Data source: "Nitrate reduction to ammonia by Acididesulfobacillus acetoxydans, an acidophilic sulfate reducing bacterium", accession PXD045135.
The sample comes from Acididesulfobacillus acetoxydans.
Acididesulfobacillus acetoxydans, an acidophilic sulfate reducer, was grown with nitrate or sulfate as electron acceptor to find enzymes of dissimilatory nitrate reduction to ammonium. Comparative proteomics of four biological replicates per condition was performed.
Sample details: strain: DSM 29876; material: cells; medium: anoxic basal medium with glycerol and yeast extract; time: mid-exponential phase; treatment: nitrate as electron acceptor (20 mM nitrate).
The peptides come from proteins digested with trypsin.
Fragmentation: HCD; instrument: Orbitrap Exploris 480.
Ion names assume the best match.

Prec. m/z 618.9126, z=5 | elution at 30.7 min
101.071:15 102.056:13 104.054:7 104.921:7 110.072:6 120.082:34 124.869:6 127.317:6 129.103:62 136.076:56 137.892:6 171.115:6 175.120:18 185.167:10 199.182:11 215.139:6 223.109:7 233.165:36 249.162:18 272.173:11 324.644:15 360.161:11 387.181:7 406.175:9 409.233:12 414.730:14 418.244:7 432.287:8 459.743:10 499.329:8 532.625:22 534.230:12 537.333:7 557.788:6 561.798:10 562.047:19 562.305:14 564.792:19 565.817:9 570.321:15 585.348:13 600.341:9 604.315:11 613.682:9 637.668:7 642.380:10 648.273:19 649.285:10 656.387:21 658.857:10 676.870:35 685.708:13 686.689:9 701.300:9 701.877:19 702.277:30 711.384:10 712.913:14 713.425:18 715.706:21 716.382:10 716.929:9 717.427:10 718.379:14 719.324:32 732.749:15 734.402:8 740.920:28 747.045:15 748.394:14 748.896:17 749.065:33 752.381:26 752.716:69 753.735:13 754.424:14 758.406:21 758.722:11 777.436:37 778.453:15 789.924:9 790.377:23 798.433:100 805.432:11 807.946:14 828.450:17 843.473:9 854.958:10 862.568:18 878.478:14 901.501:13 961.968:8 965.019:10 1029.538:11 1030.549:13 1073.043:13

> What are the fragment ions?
{"175.120": "y1", "272.173": "y2", "409.233": "y3", "537.333": "y4", "828.450": "y6", "414.730": "y6²⁺", "701.877": "y11²⁺", "758.406": "y12²⁺", "807.946": "y13²⁺", "843.473": "y14²⁺", "965.019": "y16²⁺", "1029.538": "y17²⁺", "686.689": "y17³⁺", "1073.043": "y18²⁺", "715.706": "y18³⁺", "406.175": "b3", "534.230": "b4", "648.273": "b5", "719.324": "b6", "701.300": "b6-H2O", "702.277": "b6-NH3", "101.071": "a1", "102.056": "immonium E", "104.054": "immonium M", "110.072": "immonium H", "136.076": "immonium Y"}

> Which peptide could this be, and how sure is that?
QNYQNAVQSEENAVIKDMSIYQKHPR
Assignment confidence: 0.99

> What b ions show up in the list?
b3, b4, b5 and b6.

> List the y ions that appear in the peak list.
y1, y2, y3, y4, y6, y11, y12, y13, y14, y16, y17 and y18.